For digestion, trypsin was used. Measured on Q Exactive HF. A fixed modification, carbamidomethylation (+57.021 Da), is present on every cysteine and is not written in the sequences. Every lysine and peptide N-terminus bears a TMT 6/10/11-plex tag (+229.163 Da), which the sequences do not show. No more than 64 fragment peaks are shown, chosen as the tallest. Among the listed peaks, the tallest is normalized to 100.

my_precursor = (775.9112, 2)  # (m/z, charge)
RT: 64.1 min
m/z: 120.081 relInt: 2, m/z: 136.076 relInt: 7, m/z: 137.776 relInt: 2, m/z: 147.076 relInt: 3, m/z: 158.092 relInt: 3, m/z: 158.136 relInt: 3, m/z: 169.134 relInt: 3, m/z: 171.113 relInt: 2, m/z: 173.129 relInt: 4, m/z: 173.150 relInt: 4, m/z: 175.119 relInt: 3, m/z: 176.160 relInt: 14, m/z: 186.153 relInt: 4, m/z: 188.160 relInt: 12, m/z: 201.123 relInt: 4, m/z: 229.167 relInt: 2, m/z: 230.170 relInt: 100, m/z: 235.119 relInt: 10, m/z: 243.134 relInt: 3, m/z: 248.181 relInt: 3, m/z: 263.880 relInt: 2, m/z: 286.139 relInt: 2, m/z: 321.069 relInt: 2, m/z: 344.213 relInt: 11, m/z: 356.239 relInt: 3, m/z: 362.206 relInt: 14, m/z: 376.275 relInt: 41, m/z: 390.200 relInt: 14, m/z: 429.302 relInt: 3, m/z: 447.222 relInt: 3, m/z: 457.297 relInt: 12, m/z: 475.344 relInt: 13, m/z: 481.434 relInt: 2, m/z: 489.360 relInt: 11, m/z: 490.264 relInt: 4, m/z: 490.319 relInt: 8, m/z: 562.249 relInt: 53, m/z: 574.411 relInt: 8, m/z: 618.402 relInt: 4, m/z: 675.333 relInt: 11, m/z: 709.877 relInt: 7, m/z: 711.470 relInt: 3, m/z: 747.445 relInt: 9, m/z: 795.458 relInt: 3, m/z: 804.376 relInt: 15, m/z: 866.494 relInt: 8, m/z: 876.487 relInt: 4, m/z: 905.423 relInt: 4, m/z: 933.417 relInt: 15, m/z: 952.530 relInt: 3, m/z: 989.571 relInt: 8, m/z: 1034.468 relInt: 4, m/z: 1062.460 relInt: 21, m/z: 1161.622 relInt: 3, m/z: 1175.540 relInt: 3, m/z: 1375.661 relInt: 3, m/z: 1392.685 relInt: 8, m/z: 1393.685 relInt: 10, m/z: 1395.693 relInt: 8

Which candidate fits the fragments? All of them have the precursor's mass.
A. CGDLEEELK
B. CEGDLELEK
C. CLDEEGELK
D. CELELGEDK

Candidate A. How many b and y ions match? 15 for A, 8 for B, 8 for C and 4 for D.

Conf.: 0.99
Peaks accounted for:
| m/z | ion |
|---|---|
| 230.170 | tag ion |
| 243.134 | int. LE |
| 286.139 | int. GDL |
| 362.206 | a1 |
| 376.275 | y1 |
| 390.200 | b1 |
| 447.222 | b2 |
| 489.360 | y2 |
| 562.249 | b3 |
| 618.402 | y3 |
| 675.333 | b4 |
| 747.445 | y4 |
| 804.376 | b5 |
| 876.487 | y5 |
| 905.423 | a6 |
| 933.417 | b6 |
| 989.571 | y6 |
| 1034.468 | a7 |
| 1062.460 | b7 |
| 1161.622 | y8 |
| 1175.540 | b8 |